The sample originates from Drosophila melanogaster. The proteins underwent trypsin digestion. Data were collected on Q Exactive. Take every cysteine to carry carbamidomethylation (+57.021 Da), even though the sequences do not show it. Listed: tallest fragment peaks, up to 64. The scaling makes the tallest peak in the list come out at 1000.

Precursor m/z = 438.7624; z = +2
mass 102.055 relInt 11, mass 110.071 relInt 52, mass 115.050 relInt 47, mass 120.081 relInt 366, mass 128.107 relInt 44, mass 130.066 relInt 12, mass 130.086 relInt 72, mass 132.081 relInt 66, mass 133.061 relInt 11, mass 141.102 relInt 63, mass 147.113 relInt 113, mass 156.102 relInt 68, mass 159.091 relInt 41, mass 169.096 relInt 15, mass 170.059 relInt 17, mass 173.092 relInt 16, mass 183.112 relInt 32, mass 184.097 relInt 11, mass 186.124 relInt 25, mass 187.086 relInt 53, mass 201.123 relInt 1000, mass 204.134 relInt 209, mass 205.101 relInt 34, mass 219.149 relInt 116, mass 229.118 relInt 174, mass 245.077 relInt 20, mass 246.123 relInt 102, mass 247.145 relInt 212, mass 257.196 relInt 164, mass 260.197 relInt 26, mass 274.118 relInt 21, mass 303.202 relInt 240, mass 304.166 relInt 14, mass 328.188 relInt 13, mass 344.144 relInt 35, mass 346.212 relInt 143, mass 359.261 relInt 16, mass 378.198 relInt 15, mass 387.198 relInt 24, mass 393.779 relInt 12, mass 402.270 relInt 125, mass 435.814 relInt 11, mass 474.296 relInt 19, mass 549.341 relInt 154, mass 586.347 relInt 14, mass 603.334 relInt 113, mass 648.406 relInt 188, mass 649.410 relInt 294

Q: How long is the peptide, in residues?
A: 8 amino acid residues.

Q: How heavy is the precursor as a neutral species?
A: 875.510 Da, the result of (m/z minus 1.00728) times 2.

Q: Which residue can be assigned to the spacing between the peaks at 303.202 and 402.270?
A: The gap comes to 99.068. The residue that fits is valine (V), residue mass 99.068.

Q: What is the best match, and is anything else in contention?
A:
1) DIVFVVGK (99%)

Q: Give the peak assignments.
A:
ion	m/z
a(2)+	201.123
immonium F	120.081
y(3)+	303.202
internal-VF	247.145
y(2)+	204.134
y(6)+	648.406
b(2)+	229.118
y(5)+	549.341
internal-VFV	346.212
y(4)+	402.270
internal-VF-CO	219.149
y(1)+	147.113
y(1)-NH3+	130.086
y(2)-H2O+	186.124
b(3)+	328.188

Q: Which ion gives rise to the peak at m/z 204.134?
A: The identity of the m/z 204.134 peak is y(2)+: the last 2 residues (GK), charge 1+.

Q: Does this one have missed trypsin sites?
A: Count: 0.

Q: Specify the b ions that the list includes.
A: b2 and b3.

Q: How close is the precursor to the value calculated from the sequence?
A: Theoretical m/z = 438.7631, thus error = -1.6 ppm.